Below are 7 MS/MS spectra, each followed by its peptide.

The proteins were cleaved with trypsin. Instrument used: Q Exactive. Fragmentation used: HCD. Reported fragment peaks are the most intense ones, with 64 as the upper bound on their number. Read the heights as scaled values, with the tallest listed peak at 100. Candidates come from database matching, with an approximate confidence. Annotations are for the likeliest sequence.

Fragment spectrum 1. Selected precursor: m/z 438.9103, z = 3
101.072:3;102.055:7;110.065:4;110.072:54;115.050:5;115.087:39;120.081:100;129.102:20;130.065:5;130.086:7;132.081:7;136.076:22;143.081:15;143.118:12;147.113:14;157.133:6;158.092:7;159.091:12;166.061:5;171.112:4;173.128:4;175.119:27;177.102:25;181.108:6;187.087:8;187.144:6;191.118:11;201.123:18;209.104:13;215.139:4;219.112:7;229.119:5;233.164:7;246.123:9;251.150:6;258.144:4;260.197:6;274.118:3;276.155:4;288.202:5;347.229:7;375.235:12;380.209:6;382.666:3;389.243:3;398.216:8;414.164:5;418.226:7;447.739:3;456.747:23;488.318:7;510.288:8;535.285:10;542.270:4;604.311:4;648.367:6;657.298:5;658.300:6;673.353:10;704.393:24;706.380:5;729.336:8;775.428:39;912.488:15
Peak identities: 102.055 -> imm(E) | 110.072 -> imm(H) | 115.087 -> a2+ | 120.081 -> imm(F) | 143.081 -> b2+ | 158.092 -> y1-NH3+ | 173.128 -> internal-IS-CO | 175.119 -> y1+ | 181.108 -> internal-HA-CO | 191.118 -> internal-AF-CO | 201.123 -> internal-IS | 209.104 -> internal-HA | 219.112 -> internal-AF | 251.150 -> internal-IH | 288.202 -> y2+ | 375.235 -> y3+ | 398.216 -> internal-FIH | 447.739 -> y8-H2O++ | 456.747 -> y8++ | 488.318 -> y4+ | 704.393 -> y6+ | 775.428 -> y7+ | 912.488 -> y8+
Candidates:
1. AAFIHASEISLR	very strong
Precursor error: -0.1 ppm; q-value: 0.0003; Residues whose order the peaks leave open: F3-I4, S7-E8

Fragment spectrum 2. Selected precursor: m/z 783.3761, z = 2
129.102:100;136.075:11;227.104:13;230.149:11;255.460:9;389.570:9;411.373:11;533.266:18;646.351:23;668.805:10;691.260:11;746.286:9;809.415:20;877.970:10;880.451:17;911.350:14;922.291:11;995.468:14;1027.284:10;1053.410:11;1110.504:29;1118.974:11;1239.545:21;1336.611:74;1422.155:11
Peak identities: 136.075 -> imm(Y) | 227.104 -> internal-PE | 230.149 -> b2+ | 533.266 -> y5+ | 646.351 -> y6+ | 668.805 -> y12++ | 691.260 -> internal-PEDDAY | 809.415 -> y7+ | 880.451 -> y8+ | 1110.504 -> y10+ | 1239.545 -> y11+ | 1336.611 -> y12+
Candidates:
1. TKPEDDAYLAETGR	very strong
Precursor error: +0.5 ppm; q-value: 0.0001; Residues whose order the peaks leave open: T1-K2, A10-R14

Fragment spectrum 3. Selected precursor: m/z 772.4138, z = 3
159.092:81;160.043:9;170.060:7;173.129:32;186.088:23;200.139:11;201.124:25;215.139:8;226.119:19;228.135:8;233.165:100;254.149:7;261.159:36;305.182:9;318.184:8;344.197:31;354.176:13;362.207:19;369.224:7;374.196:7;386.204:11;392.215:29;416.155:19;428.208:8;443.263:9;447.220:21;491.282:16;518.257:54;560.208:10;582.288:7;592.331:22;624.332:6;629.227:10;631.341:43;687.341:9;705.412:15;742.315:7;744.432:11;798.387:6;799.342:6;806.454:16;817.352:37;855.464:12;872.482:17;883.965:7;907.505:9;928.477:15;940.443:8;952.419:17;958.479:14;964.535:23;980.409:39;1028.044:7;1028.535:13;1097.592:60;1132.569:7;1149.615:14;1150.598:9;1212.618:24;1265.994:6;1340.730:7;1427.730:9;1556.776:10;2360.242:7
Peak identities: 173.129 -> internal-TV-CO | 186.088 -> internal-AN | 200.139 -> internal-NI-CO | 201.124 -> internal-TV | 215.139 -> internal-IT | 226.119 -> internal-PQ | 228.135 -> internal-NI | 233.165 -> a2+ | 261.159 -> b2+ | 344.197 -> b3-H2O+ | 354.176 -> internal-PQQ | 362.207 -> b3+ | 386.204 -> internal-TVAN | 443.263 -> b4-H2O+ | 447.220 -> y4+ | 518.257 -> y5+ | 631.341 -> y6+ | 744.432 -> y7+ | 855.464 -> y8-NH3+ | 872.482 -> y8+ | 958.479 -> b9-NH3+ | 1028.044 -> y19++ | 1097.592 -> y10+ | 1212.618 -> y11+ | 1340.730 -> y12+ | 1427.730 -> y13+ | 1556.776 -> y14+
Candidates:
1. FITVANIESKDPQQIIAGNEK	very strong
Precursor error: +1.2 ppm; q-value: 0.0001; Residues whose order the peaks leave open: F1-I2, V4-I7, P12-Q13, G18-K21

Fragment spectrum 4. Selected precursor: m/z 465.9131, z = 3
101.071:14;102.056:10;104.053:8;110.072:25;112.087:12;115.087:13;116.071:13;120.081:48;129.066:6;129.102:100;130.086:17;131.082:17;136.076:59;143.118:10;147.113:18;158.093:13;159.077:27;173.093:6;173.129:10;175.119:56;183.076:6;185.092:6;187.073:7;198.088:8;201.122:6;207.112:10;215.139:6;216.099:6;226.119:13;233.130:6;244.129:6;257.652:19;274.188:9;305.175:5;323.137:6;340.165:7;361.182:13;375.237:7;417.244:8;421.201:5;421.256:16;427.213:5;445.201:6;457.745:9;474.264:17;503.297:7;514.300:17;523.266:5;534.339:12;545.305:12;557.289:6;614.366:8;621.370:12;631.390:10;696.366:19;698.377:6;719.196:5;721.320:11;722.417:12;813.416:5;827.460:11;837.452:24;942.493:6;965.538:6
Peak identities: 112.087 -> imm(R-NH3) | 120.081 -> imm(F) | 131.082 -> a2+ | 158.093 -> y1-NH3+ | 159.077 -> b2+ | 175.119 -> y1+ | 198.088 -> internal-GAS-H2O | 216.099 -> internal-GAS | 274.188 -> y2+ | 421.256 -> y3+ | 474.264 -> y8-H2O++ | 534.339 -> y4+ | 621.370 -> y5+ | 722.417 -> y6+ | 837.452 -> y7+ | 965.538 -> y8+
Candidates:
1. TGASNKDTSLFVR	very strong
Precursor error: +1.5 ppm; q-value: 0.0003; Residues whose order the peaks leave open: T1-G2, A3-N5

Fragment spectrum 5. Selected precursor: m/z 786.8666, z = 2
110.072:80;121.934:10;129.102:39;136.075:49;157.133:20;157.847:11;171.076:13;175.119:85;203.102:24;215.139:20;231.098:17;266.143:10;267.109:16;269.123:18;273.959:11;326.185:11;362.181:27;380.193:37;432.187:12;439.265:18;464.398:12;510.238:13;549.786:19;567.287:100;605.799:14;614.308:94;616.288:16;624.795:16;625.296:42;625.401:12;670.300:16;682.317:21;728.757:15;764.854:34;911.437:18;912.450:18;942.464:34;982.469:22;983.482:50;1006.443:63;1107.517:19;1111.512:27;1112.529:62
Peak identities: 136.075 -> imm(Y) | 175.119 -> y1+ | 203.102 -> a2+ | 231.098 -> b2+ | 549.786 -> y8++ | 567.287 -> y4+ | 605.799 -> y9-NH3++ | 614.308 -> y9++ | 682.317 -> y5+ | 942.464 -> y7+ | 1006.443 -> b8+
Candidates:
1. TEDERFIDTYQR	very strong
Precursor error: -1.9 ppm; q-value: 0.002; Residues whose order the peaks leave open: T1-E2, F6-I7, T9-Q11

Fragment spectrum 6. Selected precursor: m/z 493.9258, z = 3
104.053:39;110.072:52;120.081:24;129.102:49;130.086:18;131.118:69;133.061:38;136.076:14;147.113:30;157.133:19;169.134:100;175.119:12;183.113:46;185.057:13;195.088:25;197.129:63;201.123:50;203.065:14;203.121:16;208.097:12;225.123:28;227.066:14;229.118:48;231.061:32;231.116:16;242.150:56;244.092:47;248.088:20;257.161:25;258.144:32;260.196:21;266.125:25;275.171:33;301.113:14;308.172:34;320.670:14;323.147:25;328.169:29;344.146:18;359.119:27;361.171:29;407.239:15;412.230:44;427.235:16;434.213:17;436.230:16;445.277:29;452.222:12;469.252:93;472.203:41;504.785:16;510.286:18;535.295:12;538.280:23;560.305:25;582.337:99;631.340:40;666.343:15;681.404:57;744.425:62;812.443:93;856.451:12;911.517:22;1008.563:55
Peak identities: 104.053 -> imm(M) | 110.072 -> imm(H) | 129.102 -> y1-H2O+ | 130.086 -> y1-NH3+ | 147.113 -> y1+ | 169.134 -> internal-PV-CO | 195.088 -> internal-GH | 197.129 -> internal-PV | 201.123 -> a2+ | 203.065 -> internal-DD-CO | 203.121 -> internal-VM-CO | 229.118 -> b2+ | 231.061 -> internal-DD | 231.116 -> internal-VM | 244.092 -> internal-DQ | 257.161 -> y2-H2O+ | 258.144 -> y2-NH3+ | 266.125 -> internal-HQ | 275.171 -> y2+ | 308.172 -> internal-IGH | 323.147 -> internal-GHQ | 328.169 -> internal-PVM | 344.146 -> b3+ | 359.119 -> internal-DDQ | 407.239 -> internal-VIGH | 412.230 -> y3+ | 427.235 -> internal-PVMV | 436.230 -> internal-IGHQ | 452.222 -> y4-NH3+ | 469.252 -> y4+ | 472.203 -> b4+ | 504.785 -> y9++ | 560.305 -> y10-NH3++ | 582.337 -> y5+ | 681.404 -> y6+ | 812.443 -> y7+ | 911.517 -> y8+ | 1008.563 -> y9+
Candidates:
1. LDDQPVMVIGHQK	very strong
Precursor error: +0.3 ppm; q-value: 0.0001; Residues whose order the peaks leave open: L1-D2

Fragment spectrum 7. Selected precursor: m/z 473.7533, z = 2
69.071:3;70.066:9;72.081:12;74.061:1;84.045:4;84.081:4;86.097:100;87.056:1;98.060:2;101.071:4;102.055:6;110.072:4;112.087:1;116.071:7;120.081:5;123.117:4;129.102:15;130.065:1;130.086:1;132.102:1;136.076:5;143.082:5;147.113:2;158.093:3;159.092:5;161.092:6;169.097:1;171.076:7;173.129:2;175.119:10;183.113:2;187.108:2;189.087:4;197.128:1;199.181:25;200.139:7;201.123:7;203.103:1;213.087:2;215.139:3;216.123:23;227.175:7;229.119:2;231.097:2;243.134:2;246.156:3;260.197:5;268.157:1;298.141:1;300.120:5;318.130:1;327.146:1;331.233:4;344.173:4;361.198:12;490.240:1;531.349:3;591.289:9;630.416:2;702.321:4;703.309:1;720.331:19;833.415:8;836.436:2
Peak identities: 74.061 -> imm(T) | 84.045 -> imm(E-H2O) | 86.097 -> imm(L/I) | 102.055 -> imm(E) | 112.087 -> imm(R-NH3) | 158.093 -> y1-NH3+ | 159.092 -> imm(W) | 175.119 -> y1+ | 199.181 -> a2+ | 203.103 -> internal-ET-CO | 213.087 -> internal-ET-H2O | 215.139 -> internal-LE-CO | 227.175 -> b2+ | 231.097 -> internal-ET | 243.134 -> internal-LE | 344.173 -> y2-NH3+ | 361.198 -> y2+ | 490.240 -> y3+ | 591.289 -> y4+ | 702.321 -> y5-H2O+ | 703.309 -> y5-NH3+ | 720.331 -> y5+ | 833.415 -> y6+
Candidates:
1. ILETEWR	very strong
Precursor error: +0.1 ppm; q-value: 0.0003; Residues whose order the peaks leave open: none